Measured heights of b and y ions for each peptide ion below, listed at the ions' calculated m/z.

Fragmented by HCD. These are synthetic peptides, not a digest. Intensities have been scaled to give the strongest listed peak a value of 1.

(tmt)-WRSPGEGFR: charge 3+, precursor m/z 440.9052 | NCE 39
- 565.273;1.000 <y(5)>
- 286.679;0.860 <b(2)(2+)>
- 175.119;0.810 <y(1)>
- 379.209;0.810 <y(3)>
- 662.326;0.780 <y(6)>
- 500.264;0.620 <b(7)(2+)>
- 471.753;0.430 <b(6)(2+)>
- 331.666;0.360 <y(6)(2+)>
- 416.250;0.360 <b(1)>
- 749.358;0.300 <y(7)>
- 508.251;0.270 <y(4)>
- 573.798;0.260 <b(8)(2+)>
- 330.195;0.140 <b(3)(2+)>
- 407.232;0.130 <b(5)(2+)>
- 453.233;0.110 <y(8)(2+)>
- 322.187;0.100 <y(2)>
- 999.521;0.050 <b(7)>
- 572.351;0.030 <b(2)>
- 375.182;0.020 <y(7)(2+)>

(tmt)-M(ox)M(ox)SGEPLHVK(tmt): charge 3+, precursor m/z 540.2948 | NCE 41
- 475.344;1.000 <y(2)>
- 376.276;0.880 <y(1)>
- 306.705;0.510 <y(3)(2+)>
- 612.403;0.430 <y(3)>
- 797.337;0.170 <b(5)>
- 411.774;0.100 <y(5)(2+)>
- 725.487;0.070 <y(4)>
- 822.540;0.070 <y(5)>
- 668.294;0.060 <b(4)>
- 377.206;0.050 <b(1)>
- 363.247;0.030 <y(4)(2+)>
- 611.273;0.030 <b(3)>
- 504.806;0.020 <y(7)(2+)>
- 524.241;0.020 <b(2)>
- 1007.474;0.020 <b(7)>
- 548.322;0.010 <y(8)(2+)>

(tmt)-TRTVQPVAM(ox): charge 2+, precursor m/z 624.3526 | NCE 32
- 506.311;1.000 <b(7)(2+)>
- 541.830;0.850 <b(8)(2+)>
- 456.777;0.520 <b(6)(2+)>
- 815.494;0.410 <b(5)>
- 408.250;0.300 <b(5)(2+)>
- 237.090;0.260 <y(2)>
- 166.053;0.200 <y(1)>
- 1011.615;0.200 <b(7)>
- 433.212;0.160 <y(4)>
- 1082.652;0.120 <b(8)>
- 687.435;0.060 <b(4)>
- 344.221;0.030 <b(4)(2+)>
- 459.247;0.020 <y(8)(2+)>
- 487.319;0.010 <b(2)>
- 912.546;0.010 <b(6)>
- 917.487;0.010 <y(8)>

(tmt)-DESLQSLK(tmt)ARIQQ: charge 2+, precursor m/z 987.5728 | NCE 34
- 345.197;1.000 <b(1)>
- 474.240;0.860 <b(2)>
- 815.478;0.790 <y(12)(2+)>
- 914.538;0.650 <b(12)(2+)>
- 793.967;0.500 <b(10)(2+)>
- 561.272;0.440 <b(3)>
- 802.414;0.400 <b(5)>
- 1172.731;0.330 <y(8)>
- 674.356;0.290 <b(4)>
- 1300.790;0.290 <y(9)>
- 750.957;0.260 <y(11)(2+)>
- 972.615;0.250 <y(6)>
- 615.357;0.230 <y(5)>
- 1500.906;0.210 <y(11)>
- 1629.948;0.200 <y(12)>
- 850.509;0.180 <b(11)(2+)>
- 889.446;0.180 <b(6)>
- 680.398;0.170 <b(8)(2+)>
- 1085.699;0.160 <y(7)>
- 544.320;0.140 <y(4)>
- 1002.531;0.120 <b(7)>
- 650.899;0.110 <y(9)(2+)>
- 1413.874;0.110 <y(10)>
- 147.076;0.080 <y(1)>
- 586.869;0.080 <y(8)(2+)>
- 715.916;0.080 <b(9)(2+)>
- 707.441;0.070 <y(10)(2+)>
- 1359.788;0.060 <b(8)>
- 1430.826;0.050 <b(9)>
- 275.135;0.030 <y(2)>
- 543.353;0.030 <y(7)(2+)>

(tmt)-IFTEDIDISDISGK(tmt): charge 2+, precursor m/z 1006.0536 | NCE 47
- 343.254;1.000 <b(1)>
- 490.323;0.260 <b(2)>
- 835.440;0.250 <b(5)>
- 520.329;0.180 <y(3)>
- 433.297;0.170 <y(2)>
- 376.276;0.150 <y(1)>
- 633.413;0.100 <y(4)>
- 591.370;0.080 <b(3)>
- 1063.551;0.080 <b(7)>
- 720.413;0.060 <b(4)>
- 748.440;0.020 <y(5)>
- 948.556;0.020 <y(7)>

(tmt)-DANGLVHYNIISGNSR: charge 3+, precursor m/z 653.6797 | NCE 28
- 468.759;1.000 <b(7)(2+)>
- 799.451;0.700 <b(6)>
- 607.312;0.600 <b(9)(2+)>
- 1023.522;0.540 <y(9)>
- 860.458;0.530 <y(8)>
- 580.794;0.520 <y(10)(2+)>
- 663.854;0.480 <b(10)(2+)>
- 633.331;0.460 <y(6)>
- 700.383;0.390 <b(5)>
- 550.290;0.380 <b(8)(2+)>
- 520.247;0.220 <y(5)>
- 746.416;0.210 <y(7)>
- 720.396;0.140 <b(11)(2+)>
- 587.299;0.130 <b(4)>
- 1160.581;0.120 <y(10)>
- 433.215;0.090 <y(4)>
- 175.119;0.070 <y(1)>
- 630.328;0.060 <y(11)(2+)>
- 763.912;0.050 <b(12)(2+)>

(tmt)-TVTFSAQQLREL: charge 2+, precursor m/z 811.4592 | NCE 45
- 331.218;1.000 <b(1)>
- 531.334;0.570 <b(3)>
- 430.286;0.500 <b(2)>
- 765.434;0.420 <b(5)>
- 678.402;0.320 <b(4)>
- 836.472;0.180 <b(6)>
- 417.246;0.140 <y(3)>
- 964.530;0.120 <b(7)>
- 530.330;0.100 <y(4)>
- 944.516;0.080 <y(8)>
- 1192.632;0.080 <y(10)>
- 857.484;0.070 <y(7)>
- 1091.584;0.060 <y(9)>
- 132.102;0.050 <y(1)>
- 1092.589;0.050 <b(8)>
- 1291.700;0.050 <y(11)>
- 658.388;0.040 <y(5)>
- 786.447;0.040 <y(6)>

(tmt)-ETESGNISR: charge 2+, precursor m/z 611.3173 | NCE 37
- 847.399;1.000 <b(6)>
- 863.422;0.440 <y(8)>
- 589.303;0.420 <b(3)>
- 175.119;0.400 <y(1)>
- 633.331;0.340 <y(6)>
- 733.357;0.280 <b(5)>
- 1047.516;0.280 <b(8)>
- 960.484;0.230 <b(7)>
- 359.213;0.220 <b(1)>
- 676.335;0.140 <b(4)>
- 762.374;0.130 <y(7)>
- 460.260;0.090 <b(2)>
- 262.151;0.070 <y(2)>
- 546.299;0.070 <y(5)>
- 375.235;0.040 <y(3)>
- 489.278;0.030 <y(4)>

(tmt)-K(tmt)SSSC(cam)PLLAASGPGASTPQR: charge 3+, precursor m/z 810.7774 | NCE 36
- 609.849;1.000 <b(7)(2+)>
- 666.391;0.510 <b(8)(2+)>
- 504.781;0.490 <b(5)(2+)>
- 1099.549;0.400 <y(12)>
- 701.910;0.350 <b(9)(2+)>
- 1028.512;0.340 <y(11)>
- 957.475;0.320 <y(10)>
- 870.443;0.240 <y(9)>
- 813.421;0.170 <y(8)>
- 1212.633;0.170 <y(13)>
- 553.307;0.160 <b(6)(2+)>
- 1008.555;0.110 <b(5)>
- 737.429;0.100 <b(10)(2+)>
- 400.230;0.070 <y(3)>
- 407.214;0.070 <y(8)(2+)>
- 588.310;0.070 <y(5)>
- 716.369;0.060 <y(7)>
- 1218.692;0.060 <b(7)>
- 175.119;0.050 <y(1)>
- 424.766;0.040 <b(4)(2+)>
- 659.347;0.040 <y(6)>
- 780.945;0.040 <b(11)(2+)>
- 1422.770;0.040 <y(15)>
- 501.278;0.030 <y(4)>
- 587.428;0.030 <b(1)>
- 848.524;0.030 <b(4)>
- 1325.717;0.030 <y(14)>
- 1331.776;0.030 <b(8)>
- 381.250;0.020 <b(3)(2+)>
- 435.725;0.020 <y(9)(2+)>
- 809.455;0.020 <b(12)(2+)>
- 1402.813;0.020 <b(9)>
- 1473.850;0.020 <b(10)>
- 337.734;0.010 <b(2)(2+)>
- 886.492;0.010 <b(14)(2+)>
- 922.011;0.010 <b(15)(2+)>
- 1105.608;0.010 <b(6)>
- 1128.607;0.010 <b(19)(2+)>

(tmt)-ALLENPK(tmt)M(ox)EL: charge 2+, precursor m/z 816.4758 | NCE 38
- 301.207;1.000 <b(1)>
- 414.291;0.960 <b(2)>
- 656.418;0.690 <b(4)>
- 770.461;0.670 <b(5)>
- 527.375;0.550 <b(3)>
- 612.889;0.480 <b(7)(2+)>
- 862.491;0.140 <y(5)>
- 750.928;0.070 <b(9)(2+)>
- 686.407;0.050 <b(8)(2+)>
- 867.514;0.040 <b(6)>
- 976.534;0.040 <y(6)>
- 1105.576;0.040 <y(7)>
- 1218.660;0.030 <y(8)>
- 1331.744;0.020 <y(9)>
- 408.180;0.010 <y(3)>
- 431.749;0.010 <y(5)(2+)>

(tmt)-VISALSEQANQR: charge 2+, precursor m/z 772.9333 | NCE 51
- 329.239;1.000 <b(1)>
- 529.355;0.660 <b(3)>
- 175.119;0.530 <y(1)>
- 600.392;0.500 <b(4)>
- 442.323;0.440 <b(2)>
- 713.476;0.160 <b(5)>
- 303.178;0.110 <y(2)>
- 616.316;0.070 <y(5)>
- 800.508;0.070 <b(6)>
- 488.258;0.060 <y(4)>
- 417.220;0.040 <y(3)>
- 745.359;0.020 <y(6)>
- 832.391;0.020 <y(7)>
- 929.551;0.010 <b(7)>
- 1103.544;0.010 <y(10)>

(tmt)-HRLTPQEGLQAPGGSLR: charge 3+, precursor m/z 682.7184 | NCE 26
- 730.912;1.000 <b(11)(2+)>
- 695.394;0.938 <b(10)(2+)>
- 586.331;0.812 <y(6)>
- 546.312;0.562 <b(7)(2+)>
- 631.364;0.438 <b(9)(2+)>
- 657.368;0.438 <y(7)>
- 785.426;0.375 <y(8)>
- 955.532;0.312 <y(10)>
- 175.119;0.250 <y(1)>
- 293.669;0.188 <y(6)(2+)>
- 574.822;0.188 <b(8)(2+)>
- 369.235;0.125 <b(4)(2+)>
- 481.790;0.125 <b(6)(2+)>
- 879.976;0.125 <b(15)(2+)>
- 936.518;0.125 <b(16)(2+)>
- 329.188;0.062 <y(7)(2+)>
- 655.347;0.062 <y(13)(2+)>
- 737.462;0.062 <b(4)>
- 1084.575;0.062 <y(11)>

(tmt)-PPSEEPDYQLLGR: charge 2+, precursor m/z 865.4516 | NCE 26
- 749.430;1.000 <y(6)>
- 981.473;0.630 <b(7)>
- 866.446;0.550 <b(6)>
- 769.393;0.450 <b(5)>
- 961.510;0.240 <y(8)>
- 640.350;0.230 <b(4)>
- 175.119;0.130 <y(1)>
- 1403.680;0.130 <y(12)>
- 1090.553;0.090 <y(9)>
- 232.140;0.070 <y(2)>
- 327.223;0.060 <b(1)>
- 1272.595;0.060 <b(9)>
- 345.224;0.050 <y(3)>
- 511.308;0.050 <b(3)>
- 458.309;0.040 <y(4)>
- 1144.536;0.040 <b(8)>
- 1385.679;0.040 <b(10)>
- 586.367;0.030 <y(5)>
- 1306.627;0.030 <y(11)>
- 1555.784;0.030 <b(12)>
- 424.276;0.010 <b(2)>
- 1219.595;0.010 <y(10)>
- 1498.763;0.010 <b(11)>

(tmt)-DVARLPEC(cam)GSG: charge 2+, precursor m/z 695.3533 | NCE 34
- 345.197;1.000 <b(1)>
- 505.795;0.910 <b(7)(2+)>
- 1045.510;0.833 <y(10)>
- 606.219;0.756 <y(6)>
- 380.123;0.487 <y(4)>
- 614.321;0.385 <b(9)(2+)>
- 444.266;0.359 <b(2)>
- 657.837;0.359 <b(10)(2+)>
- 671.404;0.295 <b(4)>
- 946.441;0.295 <y(9)>
- 515.303;0.282 <b(3)>
- 585.811;0.282 <b(8)(2+)>
- 719.303;0.244 <y(7)>
- 163.071;0.167 <y(2)>
- 392.748;0.141 <b(5)(2+)>
- 784.488;0.128 <b(5)>
- 220.093;0.103 <y(3)>
- 875.404;0.090 <y(8)>
- 441.274;0.077 <b(6)(2+)>
- 1010.583;0.077 <b(7)>
- 1227.635;0.038 <b(9)>